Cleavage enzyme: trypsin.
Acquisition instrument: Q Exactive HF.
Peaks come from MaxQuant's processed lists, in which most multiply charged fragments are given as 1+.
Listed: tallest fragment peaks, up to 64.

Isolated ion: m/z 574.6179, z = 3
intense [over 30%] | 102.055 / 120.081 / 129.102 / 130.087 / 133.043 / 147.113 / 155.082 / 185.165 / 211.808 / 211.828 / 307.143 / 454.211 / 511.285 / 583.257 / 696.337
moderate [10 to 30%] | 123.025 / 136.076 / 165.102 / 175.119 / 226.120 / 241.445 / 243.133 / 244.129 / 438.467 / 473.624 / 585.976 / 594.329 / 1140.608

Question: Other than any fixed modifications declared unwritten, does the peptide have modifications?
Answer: Yes, namely carbamidomethylation on C14.

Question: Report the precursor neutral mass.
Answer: 1720.832 Da, from (m/z − 1.00728) × 3.

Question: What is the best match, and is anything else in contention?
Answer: KDPGLTEADVIEFC(cam)K
Confidence in the match: very strong

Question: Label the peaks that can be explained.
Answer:
mz,ion
102.055,immonium E
120.081,immonium F
129.102,y1-H2O
130.087,y1-NH3
133.043,immonium C(cam)
147.113,y1
155.082,int. PG
226.120,b2-H2O
243.133,int. IE
244.129,b2
307.143,y2
454.211,y3
511.285,b5
583.257,y4
594.329,b6-H2O
696.337,y5

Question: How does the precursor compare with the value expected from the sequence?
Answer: The deviation from the calculated m/z of 574.6187 is -1.3 ppm.